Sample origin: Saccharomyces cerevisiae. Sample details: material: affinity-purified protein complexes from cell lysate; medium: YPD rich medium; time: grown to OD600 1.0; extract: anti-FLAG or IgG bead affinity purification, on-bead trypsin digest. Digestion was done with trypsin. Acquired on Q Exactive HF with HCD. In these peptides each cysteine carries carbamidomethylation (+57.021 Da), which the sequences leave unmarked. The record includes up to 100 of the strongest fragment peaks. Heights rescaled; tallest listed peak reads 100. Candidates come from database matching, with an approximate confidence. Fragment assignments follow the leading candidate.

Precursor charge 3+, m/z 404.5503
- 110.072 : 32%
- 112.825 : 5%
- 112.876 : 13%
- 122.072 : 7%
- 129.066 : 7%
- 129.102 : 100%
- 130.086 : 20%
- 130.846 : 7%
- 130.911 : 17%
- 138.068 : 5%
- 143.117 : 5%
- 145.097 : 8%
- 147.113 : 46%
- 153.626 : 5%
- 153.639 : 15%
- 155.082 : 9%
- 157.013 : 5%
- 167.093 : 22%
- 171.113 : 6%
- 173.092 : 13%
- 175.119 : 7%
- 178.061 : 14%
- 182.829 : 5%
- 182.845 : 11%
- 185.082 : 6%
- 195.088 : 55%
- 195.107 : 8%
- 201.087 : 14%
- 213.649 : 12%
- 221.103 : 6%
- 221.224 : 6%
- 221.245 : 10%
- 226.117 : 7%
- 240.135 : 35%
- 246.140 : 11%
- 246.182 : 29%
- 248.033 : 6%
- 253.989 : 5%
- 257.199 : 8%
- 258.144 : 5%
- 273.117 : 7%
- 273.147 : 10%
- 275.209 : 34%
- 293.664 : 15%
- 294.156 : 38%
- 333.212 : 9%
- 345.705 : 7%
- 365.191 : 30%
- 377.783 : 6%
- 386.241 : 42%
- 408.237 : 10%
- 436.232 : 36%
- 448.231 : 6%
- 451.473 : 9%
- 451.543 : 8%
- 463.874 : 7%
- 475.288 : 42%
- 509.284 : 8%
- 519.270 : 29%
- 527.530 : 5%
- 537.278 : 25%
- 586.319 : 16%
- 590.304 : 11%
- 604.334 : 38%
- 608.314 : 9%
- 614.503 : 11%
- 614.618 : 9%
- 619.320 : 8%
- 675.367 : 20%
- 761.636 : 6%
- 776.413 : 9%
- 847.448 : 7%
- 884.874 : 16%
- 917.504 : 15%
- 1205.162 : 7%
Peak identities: y1 at 147.113, y2 at 275.209, y4 at 475.288, y5 at 604.334, y6 at 675.367, y7 at 776.413, y8 at 847.448, y10²⁺ at 509.284, b2 at 195.088, b3 at 294.156, b4 at 365.191, b5 at 436.232, b6 at 537.278, b7 at 608.314, y1-H2O at 129.102, y1-NH3 at 130.086, y2-H2O at 257.199, y3-H2O at 386.241, y5-H2O at 586.319, y5-H2O²⁺ at 293.664, b6-H2O at 519.270, b7-H2O at 590.304, a2 at 167.093, a5 at 408.237, internal-VA-CO at 143.117, internal-AT-CO at 145.097, internal-AT-H2O at 155.082, internal-VA at 171.113, internal-AT at 173.092, internal-AE at 201.087, internal-EK-H2O at 240.135, internal-EK at 258.144, immonium H at 110.072
ID: GHVAATAEAEKK
Estimated confidence: 0.99
Lower-ranked matches: none found
PTMs: none; Formula: C51H86N16O18; Theoretical neutral mass: 1210.6306 Da; Explained intensity: 68%; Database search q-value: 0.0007; Taxon: Saccharomyces cerevisiae; Precursor neutral mass: 1210.629 Da; Termini: one end was not made by the enzyme; Order taken from the database: G1-H2, A9-E10